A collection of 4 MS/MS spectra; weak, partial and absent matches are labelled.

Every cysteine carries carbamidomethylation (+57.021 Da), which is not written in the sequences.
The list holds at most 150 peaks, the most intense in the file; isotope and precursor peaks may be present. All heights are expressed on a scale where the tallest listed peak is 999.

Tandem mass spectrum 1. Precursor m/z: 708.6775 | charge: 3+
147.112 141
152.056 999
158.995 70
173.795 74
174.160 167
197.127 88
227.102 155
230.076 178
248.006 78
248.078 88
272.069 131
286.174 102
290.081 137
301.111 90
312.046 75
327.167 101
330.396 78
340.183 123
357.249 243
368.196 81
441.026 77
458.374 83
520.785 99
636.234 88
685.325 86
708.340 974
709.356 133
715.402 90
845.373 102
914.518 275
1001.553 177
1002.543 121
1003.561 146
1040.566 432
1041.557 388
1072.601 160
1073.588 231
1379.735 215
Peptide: ECPTQEPEIPDIKDDPIK
Confidence: 90%
Mods: only the fixed ones
Molecular formula: C91H146N22O34S
Mass error: +0.7 ppm
Matched intensity: 22%
Taxon: Caenorhabditis elegans
Neutral mass: 2123.011 Da
Peaks accounted for:
y1: 147.112
b2-H2O: 272.069
b2: 290.081
int PTQ: 327.167
y3: 357.249
y9++: 520.785
y6: 715.402
y9: 1040.566
y12: 1379.735

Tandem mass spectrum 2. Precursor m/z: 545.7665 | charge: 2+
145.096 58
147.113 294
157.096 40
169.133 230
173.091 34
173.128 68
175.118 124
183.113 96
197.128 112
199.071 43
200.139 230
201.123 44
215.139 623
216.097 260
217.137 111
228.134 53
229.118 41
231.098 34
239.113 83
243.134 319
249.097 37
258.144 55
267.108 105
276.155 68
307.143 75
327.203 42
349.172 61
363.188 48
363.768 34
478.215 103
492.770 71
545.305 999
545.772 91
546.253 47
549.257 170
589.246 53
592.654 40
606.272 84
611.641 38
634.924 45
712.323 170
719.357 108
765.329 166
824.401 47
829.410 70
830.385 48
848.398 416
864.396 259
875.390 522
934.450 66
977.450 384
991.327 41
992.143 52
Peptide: IEELQDSEK
Confidence: 99%
Mods: none
Molecular formula: C45H75N11O20
Mass error: -0.5 ppm
Matched intensity: 35%
Taxon: Caenorhabditis elegans
Neutral mass: 1089.518 Da
Peaks accounted for:
y1: 147.113
a2: 215.139
y4-NH3++: 231.098
b2: 243.134
y2-H2O: 258.144
y2: 276.155
y3: 363.188
y4: 478.215
y5-NH3: 589.246
y5: 606.272
y6: 719.357
y7-H2O: 830.385
y7: 848.398
y8: 977.450

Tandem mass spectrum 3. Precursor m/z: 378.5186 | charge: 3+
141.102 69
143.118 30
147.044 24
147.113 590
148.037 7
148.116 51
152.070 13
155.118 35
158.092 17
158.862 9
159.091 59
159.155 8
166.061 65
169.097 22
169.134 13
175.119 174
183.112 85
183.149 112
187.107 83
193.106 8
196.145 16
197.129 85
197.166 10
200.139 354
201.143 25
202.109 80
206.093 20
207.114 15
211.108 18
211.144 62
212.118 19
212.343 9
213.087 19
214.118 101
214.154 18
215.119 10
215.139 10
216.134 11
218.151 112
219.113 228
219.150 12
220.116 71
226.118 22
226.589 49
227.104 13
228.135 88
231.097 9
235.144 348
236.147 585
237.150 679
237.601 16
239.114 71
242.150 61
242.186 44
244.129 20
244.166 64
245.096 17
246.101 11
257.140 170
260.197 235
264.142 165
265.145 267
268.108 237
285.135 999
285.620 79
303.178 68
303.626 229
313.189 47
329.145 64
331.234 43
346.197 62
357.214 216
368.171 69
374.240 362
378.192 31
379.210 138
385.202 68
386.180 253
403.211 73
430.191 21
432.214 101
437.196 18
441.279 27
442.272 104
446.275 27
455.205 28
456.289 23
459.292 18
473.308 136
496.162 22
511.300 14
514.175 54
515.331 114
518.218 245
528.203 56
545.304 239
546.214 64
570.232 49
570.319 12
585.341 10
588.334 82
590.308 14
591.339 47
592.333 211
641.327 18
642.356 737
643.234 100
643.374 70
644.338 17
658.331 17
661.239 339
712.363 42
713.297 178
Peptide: FHTCDVNLK
Confidence: 99%
Mods: only the fixed ones
Molecular formula: C49H76N14O15S
Mass error: +0.4 ppm
Matched intensity: 34%
Taxon: Caenorhabditis elegans
Neutral mass: 1132.534 Da
Peaks accounted for:
y1: 147.113
y1 isotope: 148.116
y2-H2O: 242.186
a2: 257.140
y2: 260.197
b2: 285.135
int DVN: 329.145
y3-NH3: 357.214
b3-H2O: 368.171
y3: 374.240
b3: 386.180
y4: 473.308
int HTCD: 514.175
a4: 518.218
b4-H2O: 528.203
b4: 546.214
y5-H2O: 570.319
y5: 588.334
b5-H2O: 643.234
b5: 661.239

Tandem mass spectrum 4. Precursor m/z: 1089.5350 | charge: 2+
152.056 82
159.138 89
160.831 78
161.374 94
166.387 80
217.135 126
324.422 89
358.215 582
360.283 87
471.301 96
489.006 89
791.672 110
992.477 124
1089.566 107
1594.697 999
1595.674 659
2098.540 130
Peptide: MIIILPQLDVDEDTDEYR
Confidence: 60%
Neutral mass: 2177.055 Da
Peaks accounted for:
a2: 217.135
b3: 358.215
b4: 471.301
y13: 1594.697

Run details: Taxonomy: Caenorhabditis elegans. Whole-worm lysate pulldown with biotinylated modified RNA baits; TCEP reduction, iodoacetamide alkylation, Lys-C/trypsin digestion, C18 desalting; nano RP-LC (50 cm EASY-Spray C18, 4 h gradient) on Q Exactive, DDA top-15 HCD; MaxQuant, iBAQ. Cleaved with trypsin. The instrument in this experiment was Q Exactive. Fragments with a clear isotope pattern were recalculated as singly charged ions.